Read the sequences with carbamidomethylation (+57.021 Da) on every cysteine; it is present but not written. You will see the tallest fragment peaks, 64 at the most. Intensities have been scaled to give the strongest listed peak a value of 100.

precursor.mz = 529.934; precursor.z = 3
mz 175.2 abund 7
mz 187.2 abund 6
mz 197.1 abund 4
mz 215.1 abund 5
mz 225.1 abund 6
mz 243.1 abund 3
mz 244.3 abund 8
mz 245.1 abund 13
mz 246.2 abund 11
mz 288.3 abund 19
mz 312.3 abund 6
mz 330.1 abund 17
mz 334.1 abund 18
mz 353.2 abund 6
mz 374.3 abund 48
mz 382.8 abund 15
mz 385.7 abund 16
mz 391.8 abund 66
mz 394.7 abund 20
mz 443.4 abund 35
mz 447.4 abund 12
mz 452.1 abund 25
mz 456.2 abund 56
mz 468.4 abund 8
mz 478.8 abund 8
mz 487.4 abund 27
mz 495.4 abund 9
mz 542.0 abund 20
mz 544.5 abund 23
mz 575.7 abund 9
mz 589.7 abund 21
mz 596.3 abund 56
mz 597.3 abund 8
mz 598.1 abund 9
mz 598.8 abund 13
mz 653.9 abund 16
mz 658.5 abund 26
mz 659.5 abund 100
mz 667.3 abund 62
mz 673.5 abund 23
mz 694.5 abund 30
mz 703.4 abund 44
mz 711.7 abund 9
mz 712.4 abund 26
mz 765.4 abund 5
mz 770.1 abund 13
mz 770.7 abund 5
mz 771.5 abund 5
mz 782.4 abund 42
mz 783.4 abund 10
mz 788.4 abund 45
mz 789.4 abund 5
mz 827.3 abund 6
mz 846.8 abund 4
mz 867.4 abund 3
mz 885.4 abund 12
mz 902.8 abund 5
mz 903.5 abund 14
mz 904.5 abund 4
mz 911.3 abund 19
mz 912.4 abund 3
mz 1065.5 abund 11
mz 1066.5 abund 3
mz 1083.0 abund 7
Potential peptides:
  EIKDQADEN[Deamidated]GIQVK	near certain
Modified residues: deamidation on N9
Theoretical neutral mass: 1586.7788 Da
Bonds covered: 7 of 13
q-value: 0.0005
From protein: Ribosomal silencing factor RsfS (rsfS, P54457)
Location: 54-67
Protein's organism: Bacillus subtilis
Neutral mass: 1586.780 Da
Order taken from the database: E1-I2, K3-A6, Q12-K14
Peak identities: 659.5 = y6 | 391.8 = b7-H2O 2+ | 596.3 = b5-H2O | 374.3 = y3 | 788.4 = y7 | 782.4 = b7-H2O | 443.4 = y8-H2O 2+ or y12-H2O 3+ | 487.4 = y4 | 712.4 = b13-H2O 2+ | 544.5 = y5 | 673.5 = y12 2+ | 394.7 = y7 2+ | 903.5 = y8 | 598.8 = b11-H2O 2+ | 783.4 = b7-H2O M+1 | 468.4 = b4-H2O | 225.1 = b2-H2O | 771.5 = y7-NH3 | 789.4 = y7 M+1 | 904.5 = y8 M+1 | 243.1 = b2

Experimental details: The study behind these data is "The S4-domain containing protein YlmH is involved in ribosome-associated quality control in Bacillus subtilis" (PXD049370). Sample species: Bacillus subtilis subsp. subtilis str. 168. Experimental condition: strain: 168; material: cells; medium: LB; extract: anti-FLAG affinity pull-down, in-gel tryptic digest. Digestion enzyme: trypsin. Note that the instrument was Q Exactive Plus. Fragments were measured at unit resolution, so match them within 0.5 m/z.